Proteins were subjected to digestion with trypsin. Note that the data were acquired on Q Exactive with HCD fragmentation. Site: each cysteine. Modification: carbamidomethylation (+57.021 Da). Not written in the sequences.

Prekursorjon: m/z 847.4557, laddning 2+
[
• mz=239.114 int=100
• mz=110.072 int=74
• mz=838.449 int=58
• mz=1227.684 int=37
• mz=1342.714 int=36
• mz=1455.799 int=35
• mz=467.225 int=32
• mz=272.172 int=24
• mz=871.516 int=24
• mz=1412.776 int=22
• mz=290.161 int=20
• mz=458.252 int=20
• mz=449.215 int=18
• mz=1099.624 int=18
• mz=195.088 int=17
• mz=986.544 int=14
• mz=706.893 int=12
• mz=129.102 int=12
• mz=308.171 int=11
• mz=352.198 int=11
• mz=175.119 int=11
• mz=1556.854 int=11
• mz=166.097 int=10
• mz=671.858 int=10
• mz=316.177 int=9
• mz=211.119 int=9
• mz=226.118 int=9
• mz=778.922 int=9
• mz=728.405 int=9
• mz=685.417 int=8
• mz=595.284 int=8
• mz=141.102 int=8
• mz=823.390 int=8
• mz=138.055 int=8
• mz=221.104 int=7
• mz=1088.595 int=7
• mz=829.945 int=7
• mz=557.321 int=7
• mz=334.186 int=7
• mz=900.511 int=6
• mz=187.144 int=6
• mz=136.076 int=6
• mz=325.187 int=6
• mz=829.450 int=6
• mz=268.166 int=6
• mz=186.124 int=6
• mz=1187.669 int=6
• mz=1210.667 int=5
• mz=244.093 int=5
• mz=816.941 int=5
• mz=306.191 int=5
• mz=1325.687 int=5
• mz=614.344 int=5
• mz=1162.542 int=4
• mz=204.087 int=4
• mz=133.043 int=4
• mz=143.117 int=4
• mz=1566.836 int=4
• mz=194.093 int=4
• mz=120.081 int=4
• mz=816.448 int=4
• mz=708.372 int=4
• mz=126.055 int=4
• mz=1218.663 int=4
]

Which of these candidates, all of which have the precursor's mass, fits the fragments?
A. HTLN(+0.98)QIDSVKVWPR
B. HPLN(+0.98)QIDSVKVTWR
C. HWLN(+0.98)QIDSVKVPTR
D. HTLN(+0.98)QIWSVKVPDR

A, HTLN(+0.98)QIDSVKVWPR.

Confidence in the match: secure
Peak identities: 239.11 (b2), 110.07 (Imm-H), 838.45 (precursor-H2O(2+)), 1227.68 (y10), 1342.71 (y11), 1455.80 (y12), 467.23 (b4), 272.17 (y2), 871.52 (y7), 458.25 (y3), 449.22 (b4-H2O), 1099.62 (y9), 986.54 (y8), 352.20 (b3), 175.12 (y1), 1556.85 (y13), 671.86 (y11(2+)), 211.12 (a2), 778.92 (y13(2+)), 728.41 (y12(2+)), 685.42 (y5), 595.28 (b5), 823.39 (b7), 221.10 (b2-H2O), 557.32 (y4), 334.19 (b3-H2O), 1210.67 (y10-NH3), 244.09 (internal N(+0.98)Q), 1325.69 (y11-NH3), 614.34 (y10(2+)), 708.37 (b6), 1218.66 (b11-H2O)